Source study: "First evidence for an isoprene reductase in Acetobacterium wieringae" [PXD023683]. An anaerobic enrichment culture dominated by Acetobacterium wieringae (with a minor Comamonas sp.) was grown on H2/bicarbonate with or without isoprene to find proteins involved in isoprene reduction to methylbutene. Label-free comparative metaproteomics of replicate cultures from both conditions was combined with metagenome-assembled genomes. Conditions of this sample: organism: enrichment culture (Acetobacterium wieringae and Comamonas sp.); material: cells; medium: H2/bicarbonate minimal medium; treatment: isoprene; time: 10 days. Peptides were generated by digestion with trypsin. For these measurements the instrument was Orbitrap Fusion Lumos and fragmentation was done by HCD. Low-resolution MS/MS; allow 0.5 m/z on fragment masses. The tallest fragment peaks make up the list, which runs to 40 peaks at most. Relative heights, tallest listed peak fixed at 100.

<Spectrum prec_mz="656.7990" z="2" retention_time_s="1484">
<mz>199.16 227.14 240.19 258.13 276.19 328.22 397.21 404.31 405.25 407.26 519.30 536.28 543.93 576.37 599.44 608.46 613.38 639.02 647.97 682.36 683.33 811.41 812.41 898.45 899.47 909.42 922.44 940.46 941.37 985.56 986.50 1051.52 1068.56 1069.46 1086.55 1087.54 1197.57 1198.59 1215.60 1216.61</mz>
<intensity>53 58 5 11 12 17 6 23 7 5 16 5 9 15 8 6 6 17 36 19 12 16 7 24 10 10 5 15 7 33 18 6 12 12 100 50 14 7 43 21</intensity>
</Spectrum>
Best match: PETSSEYDKEK (prob. 99%)
Mods: none | Calculated mass: 1311.5830 Da | Error: +0.3 ppm | Bonds covered: 9 of 10 | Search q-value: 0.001 | Neutral mass: 1311.583 Da | Peptide ends: one end was not made by the enzyme | Order not fixed by the main ion series: E10-K11
Peak assignments:
ion	m/z
a2	199.16
b2	227.14
y2-H2O	258.13
y2	276.19
b3	328.22
b4-H2O	397.21
y3	404.31
y3 iso1	405.25
y4	519.30
y9++	543.93
y10-H2O++	599.44
y10++	608.46
b6-H2O	613.38
precursor-H2O++	647.97
y5	682.36
y6	811.41
y6 iso1	812.41
y7	898.45
y7 iso1	899.47
b8	909.42
y8	985.56
y8 iso1	986.50
y9-H2O	1068.56
y9-NH3	1069.46
y9	1086.55
y9 iso1	1087.54
y10-H2O	1197.57
y10	1215.60
y10 iso1	1216.61